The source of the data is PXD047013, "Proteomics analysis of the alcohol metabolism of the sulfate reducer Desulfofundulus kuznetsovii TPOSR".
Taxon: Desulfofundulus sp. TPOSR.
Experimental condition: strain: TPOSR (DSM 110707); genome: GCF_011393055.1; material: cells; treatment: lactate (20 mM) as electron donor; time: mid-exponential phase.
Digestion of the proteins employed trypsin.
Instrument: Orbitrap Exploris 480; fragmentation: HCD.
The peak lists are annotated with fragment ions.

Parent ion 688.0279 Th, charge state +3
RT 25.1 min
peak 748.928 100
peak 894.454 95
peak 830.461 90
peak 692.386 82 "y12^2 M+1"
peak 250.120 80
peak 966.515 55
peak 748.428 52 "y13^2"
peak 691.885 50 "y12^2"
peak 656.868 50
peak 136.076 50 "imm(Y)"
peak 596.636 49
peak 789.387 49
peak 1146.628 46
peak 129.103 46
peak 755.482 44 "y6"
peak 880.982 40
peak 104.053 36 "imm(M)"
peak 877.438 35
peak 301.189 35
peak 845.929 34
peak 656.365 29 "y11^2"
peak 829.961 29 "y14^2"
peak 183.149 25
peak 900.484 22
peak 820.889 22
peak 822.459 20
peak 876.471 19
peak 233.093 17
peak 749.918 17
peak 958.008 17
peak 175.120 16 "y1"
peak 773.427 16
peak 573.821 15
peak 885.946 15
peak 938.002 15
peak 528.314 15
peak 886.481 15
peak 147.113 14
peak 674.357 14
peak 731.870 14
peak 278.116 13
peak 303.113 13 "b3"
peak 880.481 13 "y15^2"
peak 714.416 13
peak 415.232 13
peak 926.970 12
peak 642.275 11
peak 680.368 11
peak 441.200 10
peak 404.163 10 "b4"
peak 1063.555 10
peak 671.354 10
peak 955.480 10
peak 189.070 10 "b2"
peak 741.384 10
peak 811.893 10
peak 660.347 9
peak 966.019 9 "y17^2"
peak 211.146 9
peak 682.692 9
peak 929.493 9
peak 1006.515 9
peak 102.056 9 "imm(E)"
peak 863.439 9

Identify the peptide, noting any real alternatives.
MGNTYIAPGRMDPEKIIR [almost certain]